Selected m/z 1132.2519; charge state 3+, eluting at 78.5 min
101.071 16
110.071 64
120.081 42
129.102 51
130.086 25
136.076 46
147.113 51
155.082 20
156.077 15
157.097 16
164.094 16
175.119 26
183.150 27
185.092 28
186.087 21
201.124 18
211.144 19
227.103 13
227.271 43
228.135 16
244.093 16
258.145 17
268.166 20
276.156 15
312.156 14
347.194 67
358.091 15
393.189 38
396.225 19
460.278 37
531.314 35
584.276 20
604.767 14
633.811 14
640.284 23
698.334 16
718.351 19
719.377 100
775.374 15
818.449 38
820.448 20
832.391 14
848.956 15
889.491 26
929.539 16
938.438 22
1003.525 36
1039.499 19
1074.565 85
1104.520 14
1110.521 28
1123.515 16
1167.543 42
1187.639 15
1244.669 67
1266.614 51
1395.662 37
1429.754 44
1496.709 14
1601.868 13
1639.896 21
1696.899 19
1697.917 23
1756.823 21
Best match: TPGHPEVGYTAGVETTTGPLGQGIANAVGMAIAEK, probability 0.90
Molecular formula: C147H236N40O50S
Precursor error: +13.7 ppm
Matched intensity: 78%
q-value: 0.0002
Ion assignments: 101.071 (imm Q), 110.071 (imm H), 129.102 (y1-H2O), 130.086 (y1-NH3), 136.076 (imm Y), 147.113 (y1), 155.082 (int. PG), 157.097 (int. VG), 183.150 (int. PL-CO), 186.087 (int. GQ), 211.144 (int. PL), 227.103 (int. PE), 228.135 (a3), 258.145 (y2-H2O), 268.166 (int. GPL), 276.156 (y2), 347.194 (y3), 393.189 (b4), 396.225 (int. PLGQ), 460.278 (y4), 531.314 (y5), 584.276 (b12++), 633.811 (b13++), 698.334 (b14++), 718.351 (b7), 719.377 (y7), 775.374 (b8), 818.449 (y8), 820.448 (y17++), 848.956 (y18++), 889.491 (y9), 938.438 (b9), 1003.525 (y10), 1074.565 (y11), 1110.521 (b11), 1167.543 (b12), 1187.639 (y12), 1244.669 (y13), 1266.614 (b13), 1395.662 (b14), 1429.754 (y15), 1496.709 (b15), 1639.896 (y17), 1696.899 (y18)

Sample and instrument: The digestion used trypsin. The peptide ions were fragmented by HCD.